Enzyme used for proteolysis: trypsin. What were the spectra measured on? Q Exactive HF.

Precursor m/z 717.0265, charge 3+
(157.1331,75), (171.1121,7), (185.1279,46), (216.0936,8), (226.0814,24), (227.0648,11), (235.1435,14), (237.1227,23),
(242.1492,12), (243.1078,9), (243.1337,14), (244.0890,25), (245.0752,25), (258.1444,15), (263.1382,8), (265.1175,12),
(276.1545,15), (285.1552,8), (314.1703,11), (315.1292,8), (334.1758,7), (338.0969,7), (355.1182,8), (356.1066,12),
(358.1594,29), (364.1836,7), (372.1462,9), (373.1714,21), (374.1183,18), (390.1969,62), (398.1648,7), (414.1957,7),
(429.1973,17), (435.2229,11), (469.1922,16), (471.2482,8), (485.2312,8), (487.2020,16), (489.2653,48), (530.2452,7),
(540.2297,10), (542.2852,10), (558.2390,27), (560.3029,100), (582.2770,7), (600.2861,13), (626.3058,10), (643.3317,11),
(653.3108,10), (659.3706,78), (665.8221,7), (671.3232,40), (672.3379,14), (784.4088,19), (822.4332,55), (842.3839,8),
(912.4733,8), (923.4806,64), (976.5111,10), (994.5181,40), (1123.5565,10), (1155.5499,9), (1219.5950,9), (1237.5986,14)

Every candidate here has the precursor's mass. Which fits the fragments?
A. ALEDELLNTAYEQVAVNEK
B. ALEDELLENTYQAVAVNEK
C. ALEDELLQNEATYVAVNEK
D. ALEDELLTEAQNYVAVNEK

Answer: C
The counts of b and y ions that match are 12 for A, 11 for B, 18 for C and 12 for D.

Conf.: confident, 99%
Peak assignments: y2+ at 276.15 | y3+ at 390.20 | y4+ at 489.27 | y5+ at 560.30 | y6+ at 659.37 | y7+ at 822.43 | y8+ at 923.48 | y9+ at 994.52 | y10+ at 1123.56 | y11+ at 1237.60 | b2+ at 185.13 | b3+ at 314.17 | b4+ at 429.20 | b5+ at 558.24 | b6+ at 671.32 | b7+ at 784.41 | b8+ at 912.47 | b10+ at 1155.55 | y2-H2O+ at 258.14 | y3-NH3+ at 373.17 | y9-H2O+ at 976.51 | y11-H2O+ at 1219.60 | b5-H2O+ at 540.23 | b6-H2O+ at 653.31 | a2+ at 157.13 | a5+ at 530.25 | a6+ at 643.33 | int(VA) at 171.11 | int(ED-H2O) at 227.06 | int(YV-CO) at 235.14 | int(TY-CO) at 237.12 | int(LQ) at 242.15 | int(QN) at 243.11 | int(LE) at 243.13 | int(ED) at 245.08 | int(YV) at 263.14 | int(TY) at 265.12 | int(AVN) at 285.16 | int(NEA) at 315.13 | int(YVA) at 334.18 | int(EDE-H2O) at 356.11 | int(LED) at 358.16 | int(TYV) at 364.18 | int(EDE) at 374.12 | int(AVNE) at 414.20 | int(ATYV) at 435.22 | int(LQNE) at 485.23 | int(LEDE) at 487.20